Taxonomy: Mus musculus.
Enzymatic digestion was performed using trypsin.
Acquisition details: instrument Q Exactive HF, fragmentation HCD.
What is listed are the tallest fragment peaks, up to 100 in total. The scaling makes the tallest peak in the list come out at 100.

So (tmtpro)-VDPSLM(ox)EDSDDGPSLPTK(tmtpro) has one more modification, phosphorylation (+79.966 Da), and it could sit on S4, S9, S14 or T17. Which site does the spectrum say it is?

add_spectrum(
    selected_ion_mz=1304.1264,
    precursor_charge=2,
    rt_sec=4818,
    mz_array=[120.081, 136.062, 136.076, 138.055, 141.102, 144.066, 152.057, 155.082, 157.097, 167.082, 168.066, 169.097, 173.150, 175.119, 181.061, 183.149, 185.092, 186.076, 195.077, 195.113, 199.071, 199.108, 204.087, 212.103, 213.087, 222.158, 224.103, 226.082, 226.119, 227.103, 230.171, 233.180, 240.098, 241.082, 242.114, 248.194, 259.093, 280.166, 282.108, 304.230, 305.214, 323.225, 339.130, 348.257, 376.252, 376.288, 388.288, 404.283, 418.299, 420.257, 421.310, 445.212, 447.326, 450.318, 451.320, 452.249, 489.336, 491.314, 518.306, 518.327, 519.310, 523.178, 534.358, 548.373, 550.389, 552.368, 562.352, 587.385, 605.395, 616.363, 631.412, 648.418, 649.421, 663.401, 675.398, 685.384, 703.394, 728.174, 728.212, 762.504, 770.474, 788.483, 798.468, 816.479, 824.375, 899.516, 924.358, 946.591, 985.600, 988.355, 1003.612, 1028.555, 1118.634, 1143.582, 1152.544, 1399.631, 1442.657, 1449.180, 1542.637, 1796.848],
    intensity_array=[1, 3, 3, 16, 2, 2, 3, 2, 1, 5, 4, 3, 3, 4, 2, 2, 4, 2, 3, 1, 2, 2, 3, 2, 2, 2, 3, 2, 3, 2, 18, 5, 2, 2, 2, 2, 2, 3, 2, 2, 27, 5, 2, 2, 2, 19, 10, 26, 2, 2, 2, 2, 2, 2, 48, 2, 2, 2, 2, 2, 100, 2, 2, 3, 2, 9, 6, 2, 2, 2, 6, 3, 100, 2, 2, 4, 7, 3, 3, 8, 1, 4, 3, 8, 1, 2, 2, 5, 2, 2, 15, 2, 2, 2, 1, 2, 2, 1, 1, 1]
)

The fragment evidence, b4 at 703.394 and b5 at 816.479, agrees with S9 but not with S4. The observation of y6 at 946.591, y7 at 1003.612 and y8 at 1118.634 is consistent with S9 and inconsistent with S14. A fit to y2 at 552.368, y3 at 649.421 and y7 at 1003.612 is obtained with S9 and not with T17. S9 is the site: (tmtpro)-VDPSLM(ox)EDS(ph)DDGPSLPTK(tmtpro).

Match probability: 0.99
Fragment assignments: 649.421 -> y3 | 519.310 -> b2 | 451.320 -> y1 | 305.214 -> whole tag | 404.283 -> b1 | 376.288 -> a1 | 1003.612 -> y7 | 552.368 -> y2 | 762.504 -> y4 | 816.479 -> b5 | 703.394 -> b4 | 631.412 -> y3-H2O | 946.591 -> y6 | 167.082 -> int. PS-H2O | 685.384 -> b4-H2O | 185.092 -> int. PS | 788.483 -> a5 | 798.468 -> b5-H2O | 224.103 -> int. GPS-H2O | 675.398 -> a4 | 1028.555 -> b7-CH4SO | 534.358 -> y2-H2O | 616.363 -> b3 | 1118.634 -> y8 | 491.314 -> a2 | 985.600 -> y7-H2O | 242.114 -> int. GPS | 199.108 -> int. PT | 1143.582 -> b8-CH4SO | 213.087 -> int. DP | 899.516 -> b6-CH4SO | 445.212 -> int. PSLM(ox) | 155.082 -> int. GP | 157.097 -> int. PS-CO